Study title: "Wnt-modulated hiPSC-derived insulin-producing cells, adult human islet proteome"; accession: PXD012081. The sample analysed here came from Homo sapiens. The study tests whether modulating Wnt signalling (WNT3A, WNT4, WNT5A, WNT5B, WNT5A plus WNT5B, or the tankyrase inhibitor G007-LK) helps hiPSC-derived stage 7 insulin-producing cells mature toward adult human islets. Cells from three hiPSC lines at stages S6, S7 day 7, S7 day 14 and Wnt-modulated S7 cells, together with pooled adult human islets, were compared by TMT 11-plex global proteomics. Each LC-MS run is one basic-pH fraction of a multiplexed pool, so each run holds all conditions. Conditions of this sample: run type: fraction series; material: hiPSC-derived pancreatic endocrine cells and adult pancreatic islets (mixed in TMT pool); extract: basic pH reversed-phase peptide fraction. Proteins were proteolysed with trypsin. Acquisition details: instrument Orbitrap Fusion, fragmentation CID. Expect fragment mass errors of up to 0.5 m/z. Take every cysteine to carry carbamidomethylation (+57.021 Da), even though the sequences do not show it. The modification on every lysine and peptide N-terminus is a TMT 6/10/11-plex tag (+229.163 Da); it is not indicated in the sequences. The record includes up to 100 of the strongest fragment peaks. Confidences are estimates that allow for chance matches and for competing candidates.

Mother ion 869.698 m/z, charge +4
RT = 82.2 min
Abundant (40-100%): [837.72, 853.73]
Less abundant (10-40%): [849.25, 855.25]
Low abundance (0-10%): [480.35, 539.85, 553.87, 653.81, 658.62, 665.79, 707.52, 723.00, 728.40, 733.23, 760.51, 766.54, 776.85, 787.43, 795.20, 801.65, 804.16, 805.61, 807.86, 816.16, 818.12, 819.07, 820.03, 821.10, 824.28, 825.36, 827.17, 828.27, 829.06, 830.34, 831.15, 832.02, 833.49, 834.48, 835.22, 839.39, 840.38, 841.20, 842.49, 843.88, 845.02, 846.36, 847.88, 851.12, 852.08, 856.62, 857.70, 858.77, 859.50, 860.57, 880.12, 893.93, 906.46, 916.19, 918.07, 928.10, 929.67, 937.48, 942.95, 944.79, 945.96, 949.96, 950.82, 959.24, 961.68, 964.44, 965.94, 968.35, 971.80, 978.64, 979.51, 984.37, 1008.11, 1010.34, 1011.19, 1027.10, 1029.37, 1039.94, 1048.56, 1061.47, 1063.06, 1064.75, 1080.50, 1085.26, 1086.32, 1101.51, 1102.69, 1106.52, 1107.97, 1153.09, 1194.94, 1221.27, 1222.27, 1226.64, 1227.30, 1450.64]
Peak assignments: 480.35 = b(4)^2, 723.00 = y(11)^2, 787.43 = y(12)^2, 880.12 = y(14)^2, 1106.52 = b(5)
Candidates, best first:
1) KQEDFM[+15.9949]TTM[+15.9949]DANEEKINAVVETGR	fairly confident
Mods: oxidation on M6 and oxidation on M9 | Chemical formula: C138[13C]12H246N35[15N]3O51S2 | Calculated mass: 3474.7579 Da | Matched intensity: 5% | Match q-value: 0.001 | From protein: Spectrin beta chain, non-erythrocytic 1 (SPTBN1, Q01082) | Location: 1210-1233 | Taxon: Homo sapiens